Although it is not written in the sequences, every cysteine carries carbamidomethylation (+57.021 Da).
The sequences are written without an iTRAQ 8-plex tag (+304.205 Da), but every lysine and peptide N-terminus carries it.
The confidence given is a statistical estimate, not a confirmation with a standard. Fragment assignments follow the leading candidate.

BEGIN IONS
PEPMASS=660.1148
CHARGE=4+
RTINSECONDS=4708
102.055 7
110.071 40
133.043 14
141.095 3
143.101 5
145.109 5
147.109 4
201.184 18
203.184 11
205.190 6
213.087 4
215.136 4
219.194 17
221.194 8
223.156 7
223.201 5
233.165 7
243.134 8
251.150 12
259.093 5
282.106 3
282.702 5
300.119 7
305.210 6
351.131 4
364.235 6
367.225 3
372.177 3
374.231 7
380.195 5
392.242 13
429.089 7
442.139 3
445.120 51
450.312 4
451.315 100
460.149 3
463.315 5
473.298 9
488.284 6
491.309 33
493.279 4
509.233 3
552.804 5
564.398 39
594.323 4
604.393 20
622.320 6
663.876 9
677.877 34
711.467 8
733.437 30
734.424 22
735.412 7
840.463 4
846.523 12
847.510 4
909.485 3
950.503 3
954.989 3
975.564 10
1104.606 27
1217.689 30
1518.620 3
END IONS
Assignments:
  451.315 y(1)
  564.398 y(2)
  282.702 y(2)++
  711.467 y(3)
  392.242 b(1)
  491.309 b(2)
  604.393 b(3)
  733.437 b(4)
  846.523 b(5)
  975.564 b(6)
  1104.606 b(7)
  1217.689 b(8)
  677.877 b(9)++
  734.424 b(10)++
  840.463 b(12)++
  473.298 b(2)-H2O
  954.989 b(14)-H2O++
  463.315 a(2)
  213.087 internal-PD
  215.136 internal-IE-CO
  223.156 internal-LH-CO
  243.134 internal-IE
  251.150 internal-LH
  259.093 internal-EE
  282.106 internal-PDS-H2O
  300.119 internal-PDS
  364.235 internal-LHL
  372.177 internal-ELE
  380.195 internal-ELH
  460.149 internal-PDSC
  493.279 internal-ELHL
  509.233 internal-EELH
  102.055 Imm-E
  110.071 Imm-H
  133.043 Imm-C(cam)
  305.210 whole tag
Peptide matches:
#1 SVIELEELHLPDSCFLK | very high, 99%
Mods: only the fixed ones | Formula: C105[13C]14H193N27[15N]2O35S | Precursor error: -1.7 ppm | Intensity explained: 71% | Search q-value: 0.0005 | Residues the ladder does not order: P11-D12, S13-C14

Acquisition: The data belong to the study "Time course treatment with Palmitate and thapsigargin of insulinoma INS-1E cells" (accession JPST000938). The sample comes from Rattus rattus. Enzyme: trypsin. Mass spectrometer: LTQ Orbitrap Velos. Fragmentation method: HCD.